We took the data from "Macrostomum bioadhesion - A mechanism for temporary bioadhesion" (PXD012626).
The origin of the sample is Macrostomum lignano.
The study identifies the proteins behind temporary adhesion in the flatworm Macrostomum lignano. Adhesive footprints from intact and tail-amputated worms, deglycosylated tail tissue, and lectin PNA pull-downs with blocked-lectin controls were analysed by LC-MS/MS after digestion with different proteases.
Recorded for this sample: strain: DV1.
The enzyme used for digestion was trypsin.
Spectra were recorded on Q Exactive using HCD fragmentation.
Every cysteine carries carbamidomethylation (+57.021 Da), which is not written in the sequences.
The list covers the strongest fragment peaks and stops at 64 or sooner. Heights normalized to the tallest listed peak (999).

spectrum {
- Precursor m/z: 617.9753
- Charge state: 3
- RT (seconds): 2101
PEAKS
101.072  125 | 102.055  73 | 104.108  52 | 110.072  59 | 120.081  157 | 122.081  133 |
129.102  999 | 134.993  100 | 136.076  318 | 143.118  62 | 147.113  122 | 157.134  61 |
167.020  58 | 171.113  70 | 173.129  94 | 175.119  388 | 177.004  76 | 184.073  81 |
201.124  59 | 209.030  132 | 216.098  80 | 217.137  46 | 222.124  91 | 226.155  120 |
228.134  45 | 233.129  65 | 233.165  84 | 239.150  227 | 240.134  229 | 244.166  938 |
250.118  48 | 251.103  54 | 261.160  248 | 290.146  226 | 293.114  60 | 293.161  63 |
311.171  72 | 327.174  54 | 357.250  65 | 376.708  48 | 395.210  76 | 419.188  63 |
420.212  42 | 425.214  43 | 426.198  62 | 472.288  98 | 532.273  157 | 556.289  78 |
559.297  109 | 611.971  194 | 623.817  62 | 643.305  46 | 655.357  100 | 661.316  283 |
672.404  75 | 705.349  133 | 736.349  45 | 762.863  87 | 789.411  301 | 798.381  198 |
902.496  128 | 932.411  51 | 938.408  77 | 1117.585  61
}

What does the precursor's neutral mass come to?
In daltons, 1850.904, from (m/z − 1.00728) × 3.

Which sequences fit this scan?
QKADYESQIKELEDR
Estimated confidence: confident, 99%

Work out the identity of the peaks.
101.072 = a(1), 102.055 = imm(E), 120.081 = b(2)-H2O++, 136.076 = imm(Y), 175.119 = y(1), 216.098 = internal SQ, 239.150 = b(2)-H2O, 240.134 = b(2)-NH3, 290.146 = y(2), 293.114 = internal YE, 311.171 = b(3)-NH3, 395.210 = y(6)++, 419.188 = y(3), 425.214 = b(4)-H2O, 426.198 = b(4)-NH3, 532.273 = y(4), 559.297 = y(9)++, 611.971 = precursor-H2O+++, 623.817 = y(10)++, 643.305 = y(5)-H2O, 661.316 = y(5), 705.349 = y(11)++, 762.863 = y(12)++, 789.411 = y(6), 798.381 = y(13)++, 902.496 = y(7), 932.411 = b(8)-H2O, 1117.585 = y(9)
Likely also present: TVHFAVPYSDSTQGSEK, 3+, precursor 618.29. Ions: 147.113 = y(1), 201.124 = b(2), 420.212 = y(4), 556.289 = b(5), 655.357 = b(6), 736.349 = y(7), 938.408 = y(9)